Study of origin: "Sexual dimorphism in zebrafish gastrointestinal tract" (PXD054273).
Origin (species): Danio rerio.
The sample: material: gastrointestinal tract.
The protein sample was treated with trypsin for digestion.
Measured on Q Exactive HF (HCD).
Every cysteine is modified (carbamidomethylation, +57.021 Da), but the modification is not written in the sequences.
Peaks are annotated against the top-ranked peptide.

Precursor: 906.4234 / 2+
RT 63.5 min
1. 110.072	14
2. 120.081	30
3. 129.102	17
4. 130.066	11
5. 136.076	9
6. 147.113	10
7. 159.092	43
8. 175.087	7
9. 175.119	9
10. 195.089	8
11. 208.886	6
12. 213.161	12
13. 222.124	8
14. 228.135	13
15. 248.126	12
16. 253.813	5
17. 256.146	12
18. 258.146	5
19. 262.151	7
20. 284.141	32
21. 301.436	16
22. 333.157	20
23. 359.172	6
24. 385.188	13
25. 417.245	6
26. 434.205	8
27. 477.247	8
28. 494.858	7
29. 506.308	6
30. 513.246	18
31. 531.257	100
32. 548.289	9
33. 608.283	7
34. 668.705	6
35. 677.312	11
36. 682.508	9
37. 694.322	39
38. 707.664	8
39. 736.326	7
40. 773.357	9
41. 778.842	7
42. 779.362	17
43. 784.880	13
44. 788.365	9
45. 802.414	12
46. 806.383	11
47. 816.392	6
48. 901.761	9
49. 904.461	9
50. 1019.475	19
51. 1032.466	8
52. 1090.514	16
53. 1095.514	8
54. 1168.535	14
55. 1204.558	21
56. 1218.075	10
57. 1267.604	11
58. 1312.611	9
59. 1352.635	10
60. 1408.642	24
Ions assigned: y1 = 147.113 | y3 = 477.247 | y4 = 548.289 | y5 = 677.312 | y7 = 904.461 | y8 = 1019.475 | y9 = 1090.514 | y10 = 1204.558 | y12 = 1408.642 | b3 = 333.157 | b6 = 608.283 | y1-H2O = 129.102 | y2-NH3 = 258.146 | y4-NH3 = 531.257 | y6-NH3 = 788.365 | int(VQ) = 228.135 | F immonium = 120.081 | W immonium = 159.092
Match: FGQAGFNADVQEAW(ox)QK
Certainty: 75%
Lower-ranked matches: nothing close